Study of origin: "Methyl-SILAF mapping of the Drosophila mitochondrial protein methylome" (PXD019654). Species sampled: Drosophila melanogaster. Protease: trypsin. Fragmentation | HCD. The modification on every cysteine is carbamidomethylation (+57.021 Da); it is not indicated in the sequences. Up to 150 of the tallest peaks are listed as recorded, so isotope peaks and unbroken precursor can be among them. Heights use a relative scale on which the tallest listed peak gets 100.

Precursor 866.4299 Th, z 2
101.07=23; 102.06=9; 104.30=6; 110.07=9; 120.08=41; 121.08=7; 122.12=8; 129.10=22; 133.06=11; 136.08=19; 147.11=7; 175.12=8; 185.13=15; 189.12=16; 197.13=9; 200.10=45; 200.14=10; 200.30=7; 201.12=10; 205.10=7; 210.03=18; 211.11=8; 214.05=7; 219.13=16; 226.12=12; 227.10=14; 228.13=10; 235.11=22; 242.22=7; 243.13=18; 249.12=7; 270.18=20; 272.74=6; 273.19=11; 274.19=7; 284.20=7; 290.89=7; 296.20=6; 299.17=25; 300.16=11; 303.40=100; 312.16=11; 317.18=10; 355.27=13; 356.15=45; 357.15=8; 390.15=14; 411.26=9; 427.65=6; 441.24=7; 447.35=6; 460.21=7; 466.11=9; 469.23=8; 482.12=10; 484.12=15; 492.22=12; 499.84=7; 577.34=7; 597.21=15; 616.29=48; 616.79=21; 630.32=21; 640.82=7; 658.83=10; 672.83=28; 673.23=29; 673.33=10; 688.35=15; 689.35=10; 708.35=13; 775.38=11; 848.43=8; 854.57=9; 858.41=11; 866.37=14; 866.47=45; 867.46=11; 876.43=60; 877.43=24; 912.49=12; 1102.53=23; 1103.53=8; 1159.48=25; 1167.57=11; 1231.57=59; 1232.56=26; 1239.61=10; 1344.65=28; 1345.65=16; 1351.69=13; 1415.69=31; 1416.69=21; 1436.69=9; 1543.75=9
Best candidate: TM[Oxidation]SRPVSTPEEIAQVA (fairly confident)
Mods: oxidation on M2 | Formula: C72H122N20O27S | Theoretical neutral mass: 1730.8509 Da | Error: -3.3 ppm | Bond coverage: 9 of 15 | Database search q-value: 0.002 | Organism: Drosophila melanogaster | Precursor neutral mass: 1730.845 Da | Specificity: one end was not made by the enzyme
Peak labels:
y2 189.12
y3 317.18
b4 492.22
b6 688.35
b7 775.38
b8 876.43
b10 1102.53
b11 1231.57
b11 2+ 616.29
b12 1344.65
b12 2+ 672.83
b13 1415.69
b13 2+ 708.35
b14 1543.75
y3-H2O 299.17
y3-NH3 300.16
b8-H2O 858.41
b11-CH4SO 1167.57
b13-CH4SO 1351.69
a8 848.43
int PEE 356.15
int PEEI 469.23
immonium Q 101.07
immonium E 102.06
int PEE M+1 357.15
b11 2+ M+1 616.79
b12 2+ M+1 673.33
b6 M+1 689.35
b8 M+1 877.43
b10 M+1 1103.53
b11 M+1 1232.56
b12 M+1 1345.65
b13 M+1 1416.69